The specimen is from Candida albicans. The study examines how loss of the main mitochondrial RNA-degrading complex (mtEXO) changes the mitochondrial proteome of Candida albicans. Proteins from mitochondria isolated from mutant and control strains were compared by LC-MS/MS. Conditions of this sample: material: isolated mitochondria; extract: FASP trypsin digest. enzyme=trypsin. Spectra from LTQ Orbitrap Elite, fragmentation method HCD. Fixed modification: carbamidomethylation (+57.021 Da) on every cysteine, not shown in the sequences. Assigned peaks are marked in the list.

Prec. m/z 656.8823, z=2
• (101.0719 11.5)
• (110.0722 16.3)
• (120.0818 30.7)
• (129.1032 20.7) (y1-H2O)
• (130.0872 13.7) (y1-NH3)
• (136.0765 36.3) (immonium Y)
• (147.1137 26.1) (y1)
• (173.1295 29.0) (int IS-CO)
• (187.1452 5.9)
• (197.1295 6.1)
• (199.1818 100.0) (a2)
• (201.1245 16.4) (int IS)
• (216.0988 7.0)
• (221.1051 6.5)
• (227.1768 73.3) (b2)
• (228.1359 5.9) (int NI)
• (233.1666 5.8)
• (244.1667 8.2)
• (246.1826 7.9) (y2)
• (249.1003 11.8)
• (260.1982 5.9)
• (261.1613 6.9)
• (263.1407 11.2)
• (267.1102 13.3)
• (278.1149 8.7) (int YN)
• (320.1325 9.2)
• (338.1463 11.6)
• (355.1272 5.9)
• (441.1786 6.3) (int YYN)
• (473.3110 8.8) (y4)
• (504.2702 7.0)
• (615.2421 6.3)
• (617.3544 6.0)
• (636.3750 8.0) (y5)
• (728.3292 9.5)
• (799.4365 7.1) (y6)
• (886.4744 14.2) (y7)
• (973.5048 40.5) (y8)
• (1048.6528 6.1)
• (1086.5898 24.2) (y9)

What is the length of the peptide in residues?
The peptide has 11 residues.

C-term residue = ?
Lysine, written K.

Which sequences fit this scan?
LLISSYYNIVK [99%]

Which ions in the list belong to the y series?
y1, y2, y4, y5, y6, y7, y8 and y9.

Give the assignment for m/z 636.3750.
The signal at m/z 636.3750 is annotated y5: the last 5 residues (YNIVK), charge 1+.